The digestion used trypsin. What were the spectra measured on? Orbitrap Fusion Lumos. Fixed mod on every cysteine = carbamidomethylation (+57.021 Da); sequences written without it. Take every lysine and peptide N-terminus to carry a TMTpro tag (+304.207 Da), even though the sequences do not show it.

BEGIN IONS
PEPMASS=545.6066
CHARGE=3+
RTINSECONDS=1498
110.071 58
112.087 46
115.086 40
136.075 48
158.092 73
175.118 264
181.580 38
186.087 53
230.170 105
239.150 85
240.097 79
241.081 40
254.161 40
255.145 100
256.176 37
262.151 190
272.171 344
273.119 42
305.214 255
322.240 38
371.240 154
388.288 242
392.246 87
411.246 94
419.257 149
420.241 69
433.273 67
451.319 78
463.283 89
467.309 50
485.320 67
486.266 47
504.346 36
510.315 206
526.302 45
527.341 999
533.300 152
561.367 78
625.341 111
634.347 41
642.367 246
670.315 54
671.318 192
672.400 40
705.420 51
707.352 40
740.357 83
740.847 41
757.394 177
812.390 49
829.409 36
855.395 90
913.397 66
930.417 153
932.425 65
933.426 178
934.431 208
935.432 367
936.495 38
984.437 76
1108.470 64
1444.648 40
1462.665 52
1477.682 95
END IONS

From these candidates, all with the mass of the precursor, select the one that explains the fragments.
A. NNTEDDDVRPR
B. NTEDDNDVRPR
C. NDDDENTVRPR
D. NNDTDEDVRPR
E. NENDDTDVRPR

Pick A, NNTEDDDVRPR.

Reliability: almost certain
Fragment annotation:
112.087	R-NH3 immonium
158.092	y1-NH3
175.118	y1
254.161	y2-H2O
255.145	y2-NH3
256.176	int VR
272.171	y2
305.214	cleaved tag
411.246	y3-NH3
419.257	b1
510.315	y4-NH3
527.341	y4
533.300	b2
625.341	y5-NH3
634.347	b3
642.367	y5
757.394	y6
855.395	y7-NH3
984.437	y8-NH3
1108.470	b7